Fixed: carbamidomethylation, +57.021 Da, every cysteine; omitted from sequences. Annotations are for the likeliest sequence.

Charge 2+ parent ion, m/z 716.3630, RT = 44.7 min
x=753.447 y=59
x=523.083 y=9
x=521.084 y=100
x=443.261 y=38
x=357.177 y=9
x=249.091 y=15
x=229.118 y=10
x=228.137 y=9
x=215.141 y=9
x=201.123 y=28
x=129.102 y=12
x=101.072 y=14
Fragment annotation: 753.45 [y7] | 249.09 [b2] | 129.10 [y1-H2O] | 201.12 [y2-NH3]
Suggested sequence: M(+15.99)TEGLMPPEVLAK
ID confidence: 60%
Other possibilities: other (40%)
Neutral mass: 1430.711 Da

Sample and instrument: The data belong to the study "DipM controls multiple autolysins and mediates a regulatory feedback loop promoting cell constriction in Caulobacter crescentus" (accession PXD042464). Taxonomy: Caulobacter vibrioides. Sample conditions: strain: NA1000 derivative; material: cells; extract: anti-FLAG co-immunoprecipitation after formaldehyde crosslinking. The digesting enzyme was trypsin. Tandem mass spectra were obtained on Q Exactive Plus by means of HCD fragmentation.